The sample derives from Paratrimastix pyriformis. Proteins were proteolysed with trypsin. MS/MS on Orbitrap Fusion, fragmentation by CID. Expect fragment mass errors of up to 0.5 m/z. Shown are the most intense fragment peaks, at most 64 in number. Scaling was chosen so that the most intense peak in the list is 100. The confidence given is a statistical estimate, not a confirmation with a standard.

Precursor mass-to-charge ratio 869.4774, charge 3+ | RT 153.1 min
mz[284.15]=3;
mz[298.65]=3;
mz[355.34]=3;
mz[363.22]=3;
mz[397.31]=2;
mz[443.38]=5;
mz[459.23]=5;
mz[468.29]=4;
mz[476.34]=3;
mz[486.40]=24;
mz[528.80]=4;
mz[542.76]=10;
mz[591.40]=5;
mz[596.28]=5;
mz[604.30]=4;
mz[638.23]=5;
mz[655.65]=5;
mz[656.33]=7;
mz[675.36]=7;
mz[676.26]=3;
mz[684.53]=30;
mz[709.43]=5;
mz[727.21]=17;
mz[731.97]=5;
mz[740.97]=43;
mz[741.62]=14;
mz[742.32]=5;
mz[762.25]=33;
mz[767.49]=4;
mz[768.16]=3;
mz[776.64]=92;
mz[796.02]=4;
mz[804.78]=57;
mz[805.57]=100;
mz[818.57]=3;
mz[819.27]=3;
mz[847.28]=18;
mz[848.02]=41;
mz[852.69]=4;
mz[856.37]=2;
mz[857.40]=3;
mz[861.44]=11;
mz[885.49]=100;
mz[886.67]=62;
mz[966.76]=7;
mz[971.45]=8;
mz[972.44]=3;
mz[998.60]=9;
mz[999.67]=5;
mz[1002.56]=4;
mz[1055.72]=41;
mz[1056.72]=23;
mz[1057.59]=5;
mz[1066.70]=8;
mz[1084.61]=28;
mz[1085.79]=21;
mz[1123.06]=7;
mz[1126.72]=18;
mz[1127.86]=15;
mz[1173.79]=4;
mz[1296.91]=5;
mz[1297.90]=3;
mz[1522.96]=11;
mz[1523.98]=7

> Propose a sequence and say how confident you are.
(+229.16)-GGDHLFDLPEGLAGLPIAQITSR, probability 0.99

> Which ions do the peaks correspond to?
355.34 b5++; 363.22 y3+; 443.38 y8++; 476.34 y4+; 486.40 b7++; 542.76 b8++; 591.40 b9++; 596.28 b4+; 604.30 y5+; 684.53 b11++; 709.43 b5+; 731.97 b12-H2O++; 740.97 b12++; 762.25 y15++; 767.49 b13-H2O++; 776.64 b13++; 796.02 b14-H2O++; 804.78 b14++; 818.57 y16++; 852.69 b15-H2O++; 856.37 b6+; 861.44 b15++; 885.49 y8+; 886.67 y8+ 13C; 966.76 b17++; 971.45 b7+; 972.44 b7+ 13C; 998.60 y9+; 999.67 y9+ 13C; 1055.72 y10+; 1056.72 y10+ 13C; 1084.61 b8+; 1085.79 b8+ 13C; 1126.72 y11+; 1127.86 y11+ 13C; 1296.91 y13+; 1297.90 y13+ 13C; 1522.96 y15+; 1523.98 y15+ 13C

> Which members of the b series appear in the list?
b4, b5, b6, b7, b8, b9, b11, b12, b13, b14, b15 and b17.

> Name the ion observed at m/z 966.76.
That's b17++ at m/z 966.76, in other words the first 17 residues (GGDHLFDLPEGLAGLPI), charge 2+.

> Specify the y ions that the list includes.
y3, y4, y5, y8, y9, y10, y11, y13, y15 and y16.